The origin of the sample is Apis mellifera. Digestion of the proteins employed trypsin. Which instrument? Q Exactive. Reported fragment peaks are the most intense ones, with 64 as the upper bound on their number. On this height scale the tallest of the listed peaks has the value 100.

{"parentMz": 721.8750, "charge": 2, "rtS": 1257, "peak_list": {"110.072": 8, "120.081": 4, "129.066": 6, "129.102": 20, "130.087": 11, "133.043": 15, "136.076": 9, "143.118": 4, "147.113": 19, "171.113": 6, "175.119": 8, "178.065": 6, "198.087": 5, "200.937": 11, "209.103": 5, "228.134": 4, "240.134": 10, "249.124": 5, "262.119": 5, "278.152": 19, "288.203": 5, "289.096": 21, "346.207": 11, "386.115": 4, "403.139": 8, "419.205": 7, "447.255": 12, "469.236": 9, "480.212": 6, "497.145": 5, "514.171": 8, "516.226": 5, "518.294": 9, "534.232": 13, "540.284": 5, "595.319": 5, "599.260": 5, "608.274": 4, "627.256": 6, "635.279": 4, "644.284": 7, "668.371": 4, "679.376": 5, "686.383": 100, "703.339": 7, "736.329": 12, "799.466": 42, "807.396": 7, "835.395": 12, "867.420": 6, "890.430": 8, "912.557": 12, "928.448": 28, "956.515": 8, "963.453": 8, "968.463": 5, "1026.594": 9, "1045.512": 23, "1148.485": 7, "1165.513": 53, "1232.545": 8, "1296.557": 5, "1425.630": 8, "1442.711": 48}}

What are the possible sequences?
GAC[Carbamidomethyl]QNIIPAATGAAK, probability 99%

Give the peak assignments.
129.066 = b2, 129.102 = y1-H2O, 130.087 = y1-NH3, 133.043 = Imm-C(cam), 147.113 = y1, 240.134 = int PAA, 289.096 = b3, 346.207 = y4, 403.139 = int C[Carbamidomethyl]QN, 447.255 = y5, 514.171 = b5-NH3, 516.226 = int C[Carbamidomethyl]QNI, 518.294 = y6, 627.256 = b6-NH3, 644.284 = b6, 668.371 = y8-H2O, 686.383 = y8, 799.466 = y9, 912.557 = y10, 1026.594 = y11
Apparently also in the isolation window: RFDDTTVQSDMK/2 at m/z 721.83, with 278.152 = y2, 419.205 = b3, 480.212 = y4, 534.232 = b4, 608.274 = y5, 635.279 = b5, 736.329 = b6, 835.395 = b7, 963.453 = b8, 1165.513 = b10, 1296.557 = b11